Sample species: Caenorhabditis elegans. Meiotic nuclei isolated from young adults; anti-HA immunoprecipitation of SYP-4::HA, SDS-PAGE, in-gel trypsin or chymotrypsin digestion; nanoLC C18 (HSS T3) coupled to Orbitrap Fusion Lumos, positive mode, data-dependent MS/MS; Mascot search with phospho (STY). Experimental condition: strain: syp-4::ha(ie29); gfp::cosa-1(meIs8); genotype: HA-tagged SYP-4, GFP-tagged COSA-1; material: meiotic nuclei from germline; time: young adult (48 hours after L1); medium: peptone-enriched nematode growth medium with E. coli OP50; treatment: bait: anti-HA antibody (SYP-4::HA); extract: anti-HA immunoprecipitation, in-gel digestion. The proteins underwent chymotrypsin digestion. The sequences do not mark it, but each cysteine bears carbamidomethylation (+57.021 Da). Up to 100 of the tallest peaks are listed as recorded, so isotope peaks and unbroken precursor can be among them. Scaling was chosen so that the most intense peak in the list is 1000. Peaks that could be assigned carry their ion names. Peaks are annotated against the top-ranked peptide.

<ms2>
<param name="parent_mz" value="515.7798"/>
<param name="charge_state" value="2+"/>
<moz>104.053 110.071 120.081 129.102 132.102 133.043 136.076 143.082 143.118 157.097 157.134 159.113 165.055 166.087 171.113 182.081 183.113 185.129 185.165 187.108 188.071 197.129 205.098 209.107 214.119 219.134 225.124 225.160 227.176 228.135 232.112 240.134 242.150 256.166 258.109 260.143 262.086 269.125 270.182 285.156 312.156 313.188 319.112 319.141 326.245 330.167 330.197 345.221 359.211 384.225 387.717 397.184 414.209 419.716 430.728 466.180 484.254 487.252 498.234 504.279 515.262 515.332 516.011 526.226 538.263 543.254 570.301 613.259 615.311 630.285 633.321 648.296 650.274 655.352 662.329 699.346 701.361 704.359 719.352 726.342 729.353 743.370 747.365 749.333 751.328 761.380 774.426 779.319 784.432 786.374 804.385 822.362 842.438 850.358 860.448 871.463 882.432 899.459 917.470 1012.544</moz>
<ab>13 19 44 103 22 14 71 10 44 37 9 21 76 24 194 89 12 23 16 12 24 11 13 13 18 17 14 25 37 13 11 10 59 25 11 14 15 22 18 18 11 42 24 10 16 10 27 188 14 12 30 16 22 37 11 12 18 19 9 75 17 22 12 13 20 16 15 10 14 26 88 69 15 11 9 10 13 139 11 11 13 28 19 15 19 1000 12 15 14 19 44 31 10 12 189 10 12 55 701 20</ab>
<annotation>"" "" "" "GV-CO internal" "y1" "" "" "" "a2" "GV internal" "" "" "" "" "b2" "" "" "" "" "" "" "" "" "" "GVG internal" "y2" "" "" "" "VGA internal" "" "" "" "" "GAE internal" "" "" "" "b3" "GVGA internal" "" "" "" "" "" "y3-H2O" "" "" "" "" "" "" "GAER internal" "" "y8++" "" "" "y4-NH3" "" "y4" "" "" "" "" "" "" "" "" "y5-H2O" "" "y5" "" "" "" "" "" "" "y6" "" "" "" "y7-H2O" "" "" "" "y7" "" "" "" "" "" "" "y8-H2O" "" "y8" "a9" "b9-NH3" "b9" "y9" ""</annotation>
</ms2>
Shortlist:
1. IGVGAERESL - 99%
Modifications: none
Precursor mass error: -0.4 ppm
Intensity explained: 62%
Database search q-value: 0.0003
Protein: Adenylosuccinate synthetase (adss-1, P91134)
Neutral mass: 1029.545 Da
Order not shown by the fragments: R7-E8